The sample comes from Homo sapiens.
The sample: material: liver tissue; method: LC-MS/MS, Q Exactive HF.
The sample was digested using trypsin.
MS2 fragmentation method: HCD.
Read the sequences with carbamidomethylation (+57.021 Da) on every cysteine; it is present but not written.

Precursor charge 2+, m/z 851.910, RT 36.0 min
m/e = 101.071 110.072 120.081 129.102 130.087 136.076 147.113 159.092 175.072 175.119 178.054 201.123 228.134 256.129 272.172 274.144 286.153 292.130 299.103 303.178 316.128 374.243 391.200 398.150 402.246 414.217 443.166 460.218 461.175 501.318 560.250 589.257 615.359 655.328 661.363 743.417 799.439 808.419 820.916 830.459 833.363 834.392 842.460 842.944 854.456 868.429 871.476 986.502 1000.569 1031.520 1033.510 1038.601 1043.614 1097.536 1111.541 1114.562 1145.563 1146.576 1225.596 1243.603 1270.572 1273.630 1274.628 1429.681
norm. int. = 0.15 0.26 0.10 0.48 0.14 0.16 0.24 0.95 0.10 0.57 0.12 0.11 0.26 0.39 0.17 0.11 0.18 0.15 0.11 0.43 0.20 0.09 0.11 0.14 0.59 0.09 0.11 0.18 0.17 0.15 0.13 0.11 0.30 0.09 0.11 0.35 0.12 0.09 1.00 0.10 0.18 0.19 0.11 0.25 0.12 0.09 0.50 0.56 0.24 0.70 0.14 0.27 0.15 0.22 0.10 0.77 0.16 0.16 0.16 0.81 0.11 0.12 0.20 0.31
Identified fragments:
175.119 y1 +R
303.178 y2 +Q
402.246 y3 +V
501.318 y4 +V
615.359 y5 +N
743.417 y6 +Q
871.476 y7 +Q
986.502 y8 +D
1114.562 y9 +Q
1243.603 y10 +E
1429.681 y11 +W
175.072 b2 +SS
460.218 b4 +VW
589.257 b5 +E
286.153 y2-17
854.456 y7-17
1097.536 y9-17
1225.596 y10-18
256.129 b3-18
228.134 int. VQ
316.128 int. WE
101.071 immonium Q
159.092 immonium W
Shortlist:
- SSVWEQDQQNVVQR (99%)
Modifications: none; Formula: C71H111N23O26; Monoisotopic mass: 1701.8071 Da; Matched intensity: 52%; Backbone bonds with an ion: 12 of 13; Protein match: Perilipin-5 (PLIN5, Q00G26); Location: 12-25; Order not shown by the fragments: none